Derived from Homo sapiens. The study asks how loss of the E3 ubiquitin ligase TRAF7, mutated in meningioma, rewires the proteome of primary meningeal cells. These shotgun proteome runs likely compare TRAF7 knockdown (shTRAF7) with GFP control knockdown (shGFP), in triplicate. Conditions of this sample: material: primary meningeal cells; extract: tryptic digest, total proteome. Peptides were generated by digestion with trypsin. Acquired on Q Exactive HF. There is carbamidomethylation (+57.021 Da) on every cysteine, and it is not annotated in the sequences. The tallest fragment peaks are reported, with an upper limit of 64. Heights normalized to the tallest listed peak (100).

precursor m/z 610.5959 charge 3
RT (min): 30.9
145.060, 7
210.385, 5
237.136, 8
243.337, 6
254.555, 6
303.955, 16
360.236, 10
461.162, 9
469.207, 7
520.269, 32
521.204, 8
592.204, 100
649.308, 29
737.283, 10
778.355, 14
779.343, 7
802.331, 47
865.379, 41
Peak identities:
* 360.236 = y3 +GRK
* 520.269 = y4 +C
* 649.308 = y5 +E
* 778.355 = y6 +E
* 865.379 = y7 +S
* 145.060 = b2 +SG
* 802.331 = b7
Putative IDs:
* SGEERQDYSEECGRK | 99%
Modifications: only the fixed ones; Calculated mass: 1828.7646 Da; Mass error: +0.7 ppm; Intensity explained: 50%; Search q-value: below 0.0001; Protein match: Phostensin (PPP1R18, Q6NYC8); Protein positions: 265-279; Species: Homo sapiens; Residues whose order the peaks leave open: S1-G2, E3-D7, G13-K15